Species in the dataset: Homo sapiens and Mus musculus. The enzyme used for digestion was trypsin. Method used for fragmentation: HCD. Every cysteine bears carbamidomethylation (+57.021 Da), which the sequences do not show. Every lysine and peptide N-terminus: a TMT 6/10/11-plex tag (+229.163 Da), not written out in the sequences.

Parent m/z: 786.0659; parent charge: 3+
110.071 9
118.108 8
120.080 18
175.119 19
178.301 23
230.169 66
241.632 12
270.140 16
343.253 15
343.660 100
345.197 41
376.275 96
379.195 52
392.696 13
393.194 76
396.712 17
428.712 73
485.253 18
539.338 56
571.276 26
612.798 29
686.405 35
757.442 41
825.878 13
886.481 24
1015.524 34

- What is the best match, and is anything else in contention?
  N[Deamidated]HGM[Oxidation]VALGDTVEEAFYK
Chance of being right: 0.99

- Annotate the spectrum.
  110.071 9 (immonium H)
118.108 8 (none)
120.080 18 (immonium F)
175.119 19 (none)
178.301 23 (none)
230.169 66 (cleaved tag)
241.632 12 (b(2)^2+)
270.140 16 (b(3)^2+)
343.253 15 (none)
343.660 100 (b(4)^2+)
345.197 41 (b(1))
376.275 96 (y(1))
379.195 52 (none)
392.696 13 (none)
393.194 76 (b(5)^2+)
396.712 17 (none)
428.712 73 (b(6)^2+)
485.253 18 (b(7)^2+)
539.338 56 (y(2))
571.276 26 (b(9)^2+)
612.798 29 (b(10)-H2O^2+)
686.405 35 (y(3))
757.442 41 (y(4))
825.878 13 (none)
886.481 24 (y(5))
1015.524 34 (y(6))

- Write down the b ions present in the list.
  b1, b2, b3, b4, b5, b6, b7 and b9.